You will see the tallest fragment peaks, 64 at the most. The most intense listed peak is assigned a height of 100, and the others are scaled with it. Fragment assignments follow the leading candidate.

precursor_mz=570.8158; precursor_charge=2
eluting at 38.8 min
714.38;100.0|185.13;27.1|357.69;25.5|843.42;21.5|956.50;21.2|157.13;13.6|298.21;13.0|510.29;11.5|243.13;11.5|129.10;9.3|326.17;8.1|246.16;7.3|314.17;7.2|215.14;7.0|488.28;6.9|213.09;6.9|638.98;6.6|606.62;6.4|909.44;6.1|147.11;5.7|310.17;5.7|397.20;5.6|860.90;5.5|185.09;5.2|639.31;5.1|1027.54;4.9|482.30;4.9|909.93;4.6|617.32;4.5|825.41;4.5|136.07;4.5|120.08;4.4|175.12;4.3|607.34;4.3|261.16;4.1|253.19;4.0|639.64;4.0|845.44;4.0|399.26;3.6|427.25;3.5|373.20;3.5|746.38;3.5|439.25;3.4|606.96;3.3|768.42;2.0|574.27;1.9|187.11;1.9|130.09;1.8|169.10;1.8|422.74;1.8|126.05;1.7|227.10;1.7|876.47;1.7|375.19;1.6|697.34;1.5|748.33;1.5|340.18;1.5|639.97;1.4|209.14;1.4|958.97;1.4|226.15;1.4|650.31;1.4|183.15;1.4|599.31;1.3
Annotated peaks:
* 157.13 = a2
* 175.12 = y1
* 185.13 = b2
* 215.14 = internal LE-CO
* 227.10 = internal EP
* 243.13 = internal LE
* 246.16 = y2
* 298.21 = b3
* 314.17 = internal ALE
* 340.18 = internal LEP
* 357.69 = y6^2
* 375.19 = y3
* 399.26 = a4
* 427.25 = b4
* 488.28 = y4
* 599.31 = y5-H2O
* 617.32 = y5
* 697.34 = y6-NH3
* 714.38 = y6
* 825.41 = y7-H2O
* 843.42 = y7
* 956.50 = y8
* 1027.54 = y9
Peptide call: LALEPELEAR
Match confidence: 99%
Formula: C50H85N13O17
Monoisotopic mass: 1139.6186 Da
Source protein: Dolichyl-diphosphooligosaccharide--protein glycosyltransferase subunit 1 (RPN1, P04843)

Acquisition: organism=Homo sapiens. Fragmentation mode: HCD.